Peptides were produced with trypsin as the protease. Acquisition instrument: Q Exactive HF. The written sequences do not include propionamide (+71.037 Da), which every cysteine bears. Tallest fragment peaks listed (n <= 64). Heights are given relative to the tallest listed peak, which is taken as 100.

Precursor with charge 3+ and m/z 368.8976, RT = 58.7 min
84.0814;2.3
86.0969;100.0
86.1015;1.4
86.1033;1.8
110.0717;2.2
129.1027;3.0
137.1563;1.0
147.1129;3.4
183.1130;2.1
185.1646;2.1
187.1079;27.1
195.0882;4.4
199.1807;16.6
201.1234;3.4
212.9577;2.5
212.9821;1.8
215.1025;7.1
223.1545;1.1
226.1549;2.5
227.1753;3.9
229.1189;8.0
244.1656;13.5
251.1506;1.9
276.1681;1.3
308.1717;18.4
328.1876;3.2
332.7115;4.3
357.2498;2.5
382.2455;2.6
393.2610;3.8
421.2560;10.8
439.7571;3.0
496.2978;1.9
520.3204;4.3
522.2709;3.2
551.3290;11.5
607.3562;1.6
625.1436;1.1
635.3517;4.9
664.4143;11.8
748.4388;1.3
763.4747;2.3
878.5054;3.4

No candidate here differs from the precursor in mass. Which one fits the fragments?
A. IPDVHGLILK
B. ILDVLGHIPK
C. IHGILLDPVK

Result: B, ILDVLGHIPK. Totals of matched b and y ions: 2 for A, 14 for B and 5 for C.

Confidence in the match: 99%
Identified fragments:
* 84.0814 = immonium K-NH3
* 86.0969 = immonium L/I
* 110.0717 = immonium H
* 129.1027 = y1-H2O
* 147.1129 = y1
* 187.1079 = internal-DV-CO
* 195.0882 = internal-GH
* 199.1807 = a2
* 201.1234 = internal-LD-CO
* 215.1025 = internal-DV
* 223.1545 = internal-HI-CO
* 226.1549 = y2-H2O
* 227.1753 = b2
* 229.1189 = internal-LD
* 244.1656 = y2
* 251.1506 = internal-HI
* 276.1681 = y5++
* 308.1717 = internal-LGH
* 328.1876 = internal-LDV
* 332.7115 = y6++
* 357.2498 = y3
* 382.2455 = y7++
* 421.2560 = internal-LGHI
* 439.7571 = y8++
* 496.2978 = y9++
* 551.3290 = y5
* 664.4143 = y6
* 748.4388 = b7
* 763.4747 = y7
* 878.5054 = y8